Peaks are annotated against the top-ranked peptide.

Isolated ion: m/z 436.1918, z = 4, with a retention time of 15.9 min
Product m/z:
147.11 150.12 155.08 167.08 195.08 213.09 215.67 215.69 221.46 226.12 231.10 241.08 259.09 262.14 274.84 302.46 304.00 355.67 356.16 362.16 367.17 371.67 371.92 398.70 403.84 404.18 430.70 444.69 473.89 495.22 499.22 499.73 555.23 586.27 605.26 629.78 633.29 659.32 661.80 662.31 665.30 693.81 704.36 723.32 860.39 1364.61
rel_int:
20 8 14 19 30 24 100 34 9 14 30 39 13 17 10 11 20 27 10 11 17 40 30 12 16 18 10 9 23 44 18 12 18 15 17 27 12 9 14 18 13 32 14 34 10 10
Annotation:
147.11	y1 +K
262.14	y2 +D
723.32	y7
860.39	y8 +H
430.70	y8^2
362.16	y10^3 +SH
586.27	y11^2 +S
629.78	y12^2 +S
665.30	y13^2 +A
693.81	y14^2 +G
495.22	y15^3 +P
371.67	y15^4
259.09	b2 +EE
398.70	y8-CH4SO^2
241.08	b2-H2O
231.10	a2
226.12	internal PGA
371.92	y15^4+i
Hits:
1. EEPGASSSHHGSM(ox)GLDK | 0.99
Share of listed intensity explained: 43%
Bonds covered: 10 of 16
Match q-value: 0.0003
Precursor neutral mass: 1740.738 Da
Peptide ends: one end was not made by the enzyme
Residues the ladder does not order: S8-H9, G11-L15

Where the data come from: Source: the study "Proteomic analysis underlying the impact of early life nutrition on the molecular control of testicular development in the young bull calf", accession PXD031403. The sample was obtained from Bos taurus. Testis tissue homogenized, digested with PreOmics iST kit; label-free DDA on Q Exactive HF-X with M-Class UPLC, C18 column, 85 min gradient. Recorded for this sample: material: testes parenchyma. Protease for the digest: trypsin. These are HCD spectra.